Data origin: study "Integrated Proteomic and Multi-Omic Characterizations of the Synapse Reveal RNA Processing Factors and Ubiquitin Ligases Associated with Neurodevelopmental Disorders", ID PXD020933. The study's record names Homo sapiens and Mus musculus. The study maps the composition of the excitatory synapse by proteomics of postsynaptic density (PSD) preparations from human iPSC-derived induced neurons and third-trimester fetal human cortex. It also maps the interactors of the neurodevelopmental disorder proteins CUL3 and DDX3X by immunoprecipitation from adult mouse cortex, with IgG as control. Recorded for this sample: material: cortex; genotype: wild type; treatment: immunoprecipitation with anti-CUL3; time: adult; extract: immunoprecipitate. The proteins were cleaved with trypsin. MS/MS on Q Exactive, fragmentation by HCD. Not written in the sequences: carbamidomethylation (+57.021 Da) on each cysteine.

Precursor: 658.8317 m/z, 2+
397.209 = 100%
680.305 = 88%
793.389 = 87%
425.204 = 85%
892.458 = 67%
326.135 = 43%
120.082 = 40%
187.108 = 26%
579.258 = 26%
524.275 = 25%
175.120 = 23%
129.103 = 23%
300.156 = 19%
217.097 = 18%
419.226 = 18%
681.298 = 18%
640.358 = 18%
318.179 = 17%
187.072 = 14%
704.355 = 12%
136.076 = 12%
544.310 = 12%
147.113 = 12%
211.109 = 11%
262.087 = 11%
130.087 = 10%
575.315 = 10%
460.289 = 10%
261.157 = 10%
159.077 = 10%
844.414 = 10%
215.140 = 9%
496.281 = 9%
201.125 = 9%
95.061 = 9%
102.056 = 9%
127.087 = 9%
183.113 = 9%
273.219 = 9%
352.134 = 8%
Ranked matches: {"[-17.0265]-QVDVVITCTGNK": "99%"}
Elemental formula: C55H93N15O20S | Theoretical neutral mass: 1315.6442 Da | Matched intensity: 69% | Cleavages seen: 10 of 11 | Species: Homo sapiens | Precursor neutral mass: 1315.649 Da
Fragment annotation:
ion	m/z
y1	147.113
y2	261.157
y3	318.179
y4	419.226
y5	579.258
y6	680.305
y7	793.389
y8	892.458
b2	211.109
b3	326.135
b4	425.204
b5	524.275
y1-H2O	129.103
y1-NH3	130.087
a2	183.113
a4	397.209
a5	496.281
int(TG)	159.077
int(IT)	215.140
int(TC)	262.087
Likely co-fragmented peptide: FGM[+15.9949]LDTIDGPGM[+15.9949]EDTALR (3+), giving y1 175.120, b3 352.134, y4 460.289, y5 575.315, b6 681.298, y6 704.355